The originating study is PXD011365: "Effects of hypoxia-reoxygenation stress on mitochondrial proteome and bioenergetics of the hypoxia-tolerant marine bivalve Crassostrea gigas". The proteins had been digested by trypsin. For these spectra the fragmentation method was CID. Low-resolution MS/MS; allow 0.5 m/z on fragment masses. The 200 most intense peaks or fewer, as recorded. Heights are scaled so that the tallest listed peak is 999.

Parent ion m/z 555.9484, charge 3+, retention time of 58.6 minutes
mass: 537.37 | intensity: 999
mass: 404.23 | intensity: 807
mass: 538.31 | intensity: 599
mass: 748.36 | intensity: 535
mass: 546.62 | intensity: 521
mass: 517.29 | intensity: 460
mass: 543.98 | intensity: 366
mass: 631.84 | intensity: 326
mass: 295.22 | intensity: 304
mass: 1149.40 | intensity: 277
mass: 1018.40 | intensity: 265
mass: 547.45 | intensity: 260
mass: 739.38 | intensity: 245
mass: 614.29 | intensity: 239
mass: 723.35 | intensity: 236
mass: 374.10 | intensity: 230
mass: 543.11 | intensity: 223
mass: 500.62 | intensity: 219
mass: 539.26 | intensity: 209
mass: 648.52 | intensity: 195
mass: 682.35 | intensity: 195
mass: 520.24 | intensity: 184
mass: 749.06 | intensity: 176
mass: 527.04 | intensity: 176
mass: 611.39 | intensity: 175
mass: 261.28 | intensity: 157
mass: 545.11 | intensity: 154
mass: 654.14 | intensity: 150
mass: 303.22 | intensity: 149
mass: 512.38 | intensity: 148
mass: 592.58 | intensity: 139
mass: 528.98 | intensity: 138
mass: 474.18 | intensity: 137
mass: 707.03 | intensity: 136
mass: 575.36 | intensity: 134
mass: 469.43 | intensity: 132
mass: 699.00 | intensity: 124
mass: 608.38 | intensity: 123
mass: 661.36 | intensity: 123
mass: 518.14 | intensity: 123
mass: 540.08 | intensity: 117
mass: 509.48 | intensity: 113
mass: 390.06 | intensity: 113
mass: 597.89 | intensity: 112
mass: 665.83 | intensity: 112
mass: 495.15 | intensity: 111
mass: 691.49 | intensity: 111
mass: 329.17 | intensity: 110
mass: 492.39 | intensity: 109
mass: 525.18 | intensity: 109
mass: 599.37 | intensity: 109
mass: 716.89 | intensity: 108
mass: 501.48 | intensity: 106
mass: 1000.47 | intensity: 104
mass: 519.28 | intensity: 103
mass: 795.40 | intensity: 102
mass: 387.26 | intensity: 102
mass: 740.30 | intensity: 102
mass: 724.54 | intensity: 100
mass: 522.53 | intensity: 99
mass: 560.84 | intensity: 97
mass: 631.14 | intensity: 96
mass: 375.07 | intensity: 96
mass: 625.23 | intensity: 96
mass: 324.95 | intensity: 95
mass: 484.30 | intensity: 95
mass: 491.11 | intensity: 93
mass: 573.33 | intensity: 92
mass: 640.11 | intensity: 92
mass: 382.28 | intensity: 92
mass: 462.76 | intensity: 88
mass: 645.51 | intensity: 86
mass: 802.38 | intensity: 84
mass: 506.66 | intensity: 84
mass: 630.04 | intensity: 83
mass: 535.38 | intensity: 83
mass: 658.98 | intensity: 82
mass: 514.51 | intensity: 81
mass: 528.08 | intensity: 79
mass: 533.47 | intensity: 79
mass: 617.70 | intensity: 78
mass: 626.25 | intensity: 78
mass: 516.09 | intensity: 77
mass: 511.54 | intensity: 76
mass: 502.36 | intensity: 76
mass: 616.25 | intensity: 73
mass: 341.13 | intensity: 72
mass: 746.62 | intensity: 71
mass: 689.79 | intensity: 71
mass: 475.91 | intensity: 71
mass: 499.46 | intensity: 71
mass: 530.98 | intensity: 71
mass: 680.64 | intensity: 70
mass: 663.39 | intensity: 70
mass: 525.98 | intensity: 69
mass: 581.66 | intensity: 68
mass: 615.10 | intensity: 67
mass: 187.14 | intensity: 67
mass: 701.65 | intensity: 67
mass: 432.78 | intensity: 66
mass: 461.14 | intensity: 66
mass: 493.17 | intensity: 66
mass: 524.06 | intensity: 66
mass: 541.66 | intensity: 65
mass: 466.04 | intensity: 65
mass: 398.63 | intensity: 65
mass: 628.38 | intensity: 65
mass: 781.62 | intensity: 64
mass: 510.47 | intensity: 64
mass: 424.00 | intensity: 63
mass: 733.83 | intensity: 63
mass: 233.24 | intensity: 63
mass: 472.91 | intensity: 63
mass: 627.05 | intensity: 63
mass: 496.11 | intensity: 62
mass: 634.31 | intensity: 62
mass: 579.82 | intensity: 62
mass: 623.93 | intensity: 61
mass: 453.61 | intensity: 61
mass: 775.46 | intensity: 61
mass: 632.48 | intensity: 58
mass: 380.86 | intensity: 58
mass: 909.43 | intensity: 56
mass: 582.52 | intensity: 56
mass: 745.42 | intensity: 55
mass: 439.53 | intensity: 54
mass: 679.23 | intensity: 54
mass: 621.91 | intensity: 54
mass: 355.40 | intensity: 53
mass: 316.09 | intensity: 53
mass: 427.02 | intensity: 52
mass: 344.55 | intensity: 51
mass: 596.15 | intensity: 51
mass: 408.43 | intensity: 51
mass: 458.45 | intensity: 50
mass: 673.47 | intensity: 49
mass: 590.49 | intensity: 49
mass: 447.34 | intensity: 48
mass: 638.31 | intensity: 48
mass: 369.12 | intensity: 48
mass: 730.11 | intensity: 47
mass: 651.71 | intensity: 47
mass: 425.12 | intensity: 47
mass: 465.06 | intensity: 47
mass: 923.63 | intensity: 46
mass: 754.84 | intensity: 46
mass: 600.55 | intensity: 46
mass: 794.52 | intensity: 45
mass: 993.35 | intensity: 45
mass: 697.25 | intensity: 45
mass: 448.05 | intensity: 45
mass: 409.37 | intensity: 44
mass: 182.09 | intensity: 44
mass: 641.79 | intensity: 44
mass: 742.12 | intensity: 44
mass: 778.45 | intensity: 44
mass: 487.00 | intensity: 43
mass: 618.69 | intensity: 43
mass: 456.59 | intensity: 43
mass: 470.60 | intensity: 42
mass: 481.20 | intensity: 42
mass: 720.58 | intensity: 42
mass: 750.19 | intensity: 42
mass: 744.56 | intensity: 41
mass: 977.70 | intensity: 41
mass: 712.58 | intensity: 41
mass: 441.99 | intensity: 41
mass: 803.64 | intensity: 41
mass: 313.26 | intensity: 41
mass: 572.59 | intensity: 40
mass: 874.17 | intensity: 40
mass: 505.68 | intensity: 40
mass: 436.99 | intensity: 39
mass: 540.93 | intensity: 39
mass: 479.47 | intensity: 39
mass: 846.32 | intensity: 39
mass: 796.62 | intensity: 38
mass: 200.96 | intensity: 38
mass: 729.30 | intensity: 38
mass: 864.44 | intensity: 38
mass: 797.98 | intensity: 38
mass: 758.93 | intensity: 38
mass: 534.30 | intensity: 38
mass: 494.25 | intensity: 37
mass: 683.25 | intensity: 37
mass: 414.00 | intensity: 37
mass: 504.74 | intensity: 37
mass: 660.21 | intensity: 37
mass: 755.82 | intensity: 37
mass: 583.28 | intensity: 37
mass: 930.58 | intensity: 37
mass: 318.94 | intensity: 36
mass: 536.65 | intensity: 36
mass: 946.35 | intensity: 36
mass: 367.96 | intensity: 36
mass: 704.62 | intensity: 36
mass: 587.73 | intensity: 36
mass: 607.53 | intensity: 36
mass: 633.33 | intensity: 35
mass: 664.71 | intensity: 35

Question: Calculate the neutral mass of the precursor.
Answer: 1664.823 Da, from (m/z − 1.00728) × 3.

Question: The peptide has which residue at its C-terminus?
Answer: Arginine, R.

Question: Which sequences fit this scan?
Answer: AVVAQFDASEMITQR
Chance of being right: 0.99
Other contenders: none close

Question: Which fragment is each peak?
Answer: 303.22 is y2, 341.13 is b4, 404.23 is y3, 469.43 is b5, 470.60 is b5 iso1, 517.29 is y4, 518.14 is y4 iso1, 575.36 is b11 2+, 599.37 is y10 2+ or b6-NH3, 616.25 is b6, 631.84 is b12 2+, 648.52 is y5, 682.35 is b13 2+, 699.00 is y12 2+, 748.36 is y13 2+, 802.38 is b8, 864.44 is y7, 1018.40 is b10, 1149.40 is b11

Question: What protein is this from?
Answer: Prohibitin (A0A8W8L3N4), residues 128 to 142; the same sequence is also encoded elsewhere (other genes: 2).

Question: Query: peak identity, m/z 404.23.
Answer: The peak at m/z 404.23 comes from y3, that is, the last 3 residues (TQR), charge 1+.

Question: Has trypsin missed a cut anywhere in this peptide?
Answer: None were missed.

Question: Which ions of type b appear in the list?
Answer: b4, b5, b6, b8, b10, b11, b12 and b13.